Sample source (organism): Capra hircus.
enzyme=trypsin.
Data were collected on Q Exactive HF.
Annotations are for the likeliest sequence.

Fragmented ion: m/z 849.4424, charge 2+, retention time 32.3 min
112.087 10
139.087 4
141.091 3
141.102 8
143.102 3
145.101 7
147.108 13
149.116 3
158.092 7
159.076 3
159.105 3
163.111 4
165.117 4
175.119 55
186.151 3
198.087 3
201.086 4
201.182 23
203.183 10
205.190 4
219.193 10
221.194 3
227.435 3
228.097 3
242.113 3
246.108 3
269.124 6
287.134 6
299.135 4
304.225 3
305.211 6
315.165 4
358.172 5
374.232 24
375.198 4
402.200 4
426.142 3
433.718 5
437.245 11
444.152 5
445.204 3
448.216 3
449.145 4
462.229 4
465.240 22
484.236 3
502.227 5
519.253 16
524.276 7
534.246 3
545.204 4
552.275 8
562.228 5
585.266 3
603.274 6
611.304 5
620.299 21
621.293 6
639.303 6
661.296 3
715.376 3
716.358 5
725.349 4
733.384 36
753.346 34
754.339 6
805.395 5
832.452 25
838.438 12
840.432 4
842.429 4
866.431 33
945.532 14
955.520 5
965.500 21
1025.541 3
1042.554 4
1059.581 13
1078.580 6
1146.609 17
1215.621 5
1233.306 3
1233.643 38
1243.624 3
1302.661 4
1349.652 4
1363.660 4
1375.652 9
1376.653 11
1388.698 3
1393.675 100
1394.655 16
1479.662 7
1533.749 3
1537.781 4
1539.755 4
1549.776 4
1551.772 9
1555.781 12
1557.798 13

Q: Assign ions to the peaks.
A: y1 +R = 175.119; y3 +AE = 375.198; y4 +S = 462.229; y5 +G = 519.253; y6 +T = 620.299; y7 +L = 733.384; y8 +V = 832.452; y9 +L = 945.532; y10 +N = 1059.581; y11 +S = 1146.609; y12 +S = 1233.643; b1 +(+304.21)-C(+57.02) = 465.240; b2 +S = 552.275; b3 +S = 639.303; b4 +N = 753.346; b5 +L = 866.431; b6 +V = 965.500; b7 +L = 1078.580; y1-NH3 = 158.092; y2-NH3 = 287.134; y3-NH3 = 358.172; y4-NH3 = 445.204; y5-NH3 = 502.227; y6-NH3 = 603.274; y7-H2O = 715.376; y7-NH3 = 716.358; y10-NH3 = 1042.554; y12-H2O = 1215.621; b3-H2O = 621.293; a1 = 437.245; a2 = 524.276; a3 = 611.304; a4 = 725.349; a5 = 838.438; prec-H2O 2+ = 840.432; int TG = 159.076; int AE = 201.086; int TGS-H2O = 228.097; int TGS = 246.108; int SNL = 315.165; int SSNL = 402.200; imm. R-NH3 = 112.087; whole tag = 305.211

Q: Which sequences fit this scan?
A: (+304.21)-C(+57.02)SSNLVLTGSAER (prob. 99%)

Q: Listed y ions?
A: y1, y3, y4, y5, y6, y7, y8, y9, y10, y11 and y12.

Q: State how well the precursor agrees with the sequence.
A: The calculated m/z comes out at 849.4433, for an error of -1.1 ppm.

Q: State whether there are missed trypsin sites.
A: None present.

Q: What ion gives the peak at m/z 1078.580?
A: m/z 1078.580: b7, the first 7 residues (CSSNLVL), charge 1+.